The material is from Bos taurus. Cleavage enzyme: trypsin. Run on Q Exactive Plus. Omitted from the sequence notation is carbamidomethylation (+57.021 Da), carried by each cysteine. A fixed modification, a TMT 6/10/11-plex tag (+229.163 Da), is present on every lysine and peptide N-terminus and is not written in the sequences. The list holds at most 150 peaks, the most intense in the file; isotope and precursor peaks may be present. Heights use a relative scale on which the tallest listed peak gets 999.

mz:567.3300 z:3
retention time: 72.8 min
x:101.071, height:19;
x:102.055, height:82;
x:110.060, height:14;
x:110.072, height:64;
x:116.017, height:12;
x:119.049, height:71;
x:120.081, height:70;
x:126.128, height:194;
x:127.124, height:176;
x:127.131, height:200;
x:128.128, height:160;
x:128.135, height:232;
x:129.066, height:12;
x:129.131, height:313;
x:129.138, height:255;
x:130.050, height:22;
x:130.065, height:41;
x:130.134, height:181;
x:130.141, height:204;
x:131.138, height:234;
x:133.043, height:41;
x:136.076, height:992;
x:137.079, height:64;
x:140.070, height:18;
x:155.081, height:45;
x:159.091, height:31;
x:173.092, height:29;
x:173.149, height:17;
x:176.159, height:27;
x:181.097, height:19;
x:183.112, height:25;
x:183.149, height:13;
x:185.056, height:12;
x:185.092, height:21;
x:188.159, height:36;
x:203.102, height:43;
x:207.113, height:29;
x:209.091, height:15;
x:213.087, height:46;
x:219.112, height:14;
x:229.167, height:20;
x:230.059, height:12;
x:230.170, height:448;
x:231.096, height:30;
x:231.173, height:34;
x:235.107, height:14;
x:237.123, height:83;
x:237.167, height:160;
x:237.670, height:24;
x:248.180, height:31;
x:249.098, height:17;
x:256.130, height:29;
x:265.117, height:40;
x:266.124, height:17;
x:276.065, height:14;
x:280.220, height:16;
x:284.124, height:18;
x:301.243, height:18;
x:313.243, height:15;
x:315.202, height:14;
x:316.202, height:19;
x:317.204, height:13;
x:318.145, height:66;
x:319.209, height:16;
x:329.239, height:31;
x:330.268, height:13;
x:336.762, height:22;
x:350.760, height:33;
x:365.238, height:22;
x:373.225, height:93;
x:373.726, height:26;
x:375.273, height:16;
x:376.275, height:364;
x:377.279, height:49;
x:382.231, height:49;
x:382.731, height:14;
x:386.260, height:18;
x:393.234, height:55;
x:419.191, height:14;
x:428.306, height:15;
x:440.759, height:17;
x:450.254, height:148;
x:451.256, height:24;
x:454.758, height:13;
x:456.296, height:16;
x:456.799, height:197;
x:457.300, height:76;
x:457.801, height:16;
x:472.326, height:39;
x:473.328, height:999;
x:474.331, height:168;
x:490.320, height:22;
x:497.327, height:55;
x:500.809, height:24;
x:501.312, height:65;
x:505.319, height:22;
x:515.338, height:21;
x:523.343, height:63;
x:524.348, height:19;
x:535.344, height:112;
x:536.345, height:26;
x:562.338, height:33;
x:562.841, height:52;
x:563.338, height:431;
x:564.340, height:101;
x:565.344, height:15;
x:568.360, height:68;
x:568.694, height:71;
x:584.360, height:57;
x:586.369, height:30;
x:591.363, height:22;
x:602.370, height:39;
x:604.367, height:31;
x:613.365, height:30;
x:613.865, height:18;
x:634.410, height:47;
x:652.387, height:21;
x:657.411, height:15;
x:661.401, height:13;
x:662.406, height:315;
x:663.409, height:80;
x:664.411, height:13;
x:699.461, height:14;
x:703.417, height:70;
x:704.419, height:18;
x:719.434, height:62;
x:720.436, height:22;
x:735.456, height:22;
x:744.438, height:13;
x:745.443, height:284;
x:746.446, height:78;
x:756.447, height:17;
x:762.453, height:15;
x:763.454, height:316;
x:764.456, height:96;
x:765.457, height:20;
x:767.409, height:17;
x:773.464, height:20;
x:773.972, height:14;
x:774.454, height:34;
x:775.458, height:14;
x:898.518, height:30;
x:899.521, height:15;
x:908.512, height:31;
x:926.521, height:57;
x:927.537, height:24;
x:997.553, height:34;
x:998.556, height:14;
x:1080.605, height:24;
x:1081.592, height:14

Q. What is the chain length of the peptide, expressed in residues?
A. The peptide has 11 residues.

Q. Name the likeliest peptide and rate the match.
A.
1. YGLVTYATEPK	0.99

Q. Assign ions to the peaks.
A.
E immonium: 102.055
tag reporter: 126.128
tag reporter: 127.124
tag reporter: 127.131
tag reporter: 128.128
tag reporter: 128.135
tag reporter: 129.131
tag reporter: 129.138
tag reporter: 130.134
tag reporter: 130.141
tag reporter: 131.138
Y immonium: 136.076
Y immonium+i: 137.079
internal AT-H2O: 155.081
internal AT: 173.092
internal TE-CO: 203.102
internal YA-CO: 207.113
internal TE-H2O: 213.087
whole tag: 230.170
internal TE: 231.096
whole tag+i: 231.173
internal YA: 235.107
internal TY-CO: 237.123
y2(2+): 237.167
y2(2+)+i: 237.670
internal TY: 265.117
a1: 365.238
y1: 376.275
y1+i: 377.279
b1: 393.234
b2: 450.254
b2+i: 451.256
y2-NH3: 456.296
y2: 473.328
y2+i: 474.331
a3: 535.344
a3+i: 536.345
b3: 563.338
b3+i: 564.340
b3+2i: 565.344
y3-H2O: 584.360
y3: 602.370
a4: 634.410
b4: 662.406
b4+i: 663.409
b4+2i: 664.411
y4: 703.417
y4+i: 704.419
a5: 735.456
b5-H2O: 745.443
b5-H2O+i: 746.446
y5-H2O: 756.447
b5: 763.454
b5+i: 764.456
b5+2i: 765.457
y5: 774.454
y5+i: 775.458
a6: 898.518
a6+i: 899.521
b6-H2O: 908.512
b6: 926.521
b7: 997.553
b7+i: 998.556

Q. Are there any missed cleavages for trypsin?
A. No, none.

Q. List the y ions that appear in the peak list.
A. y1, y2, y3, y4 and y5.

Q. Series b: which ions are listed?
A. b1, b2, b3, b4, b5, b6 and b7.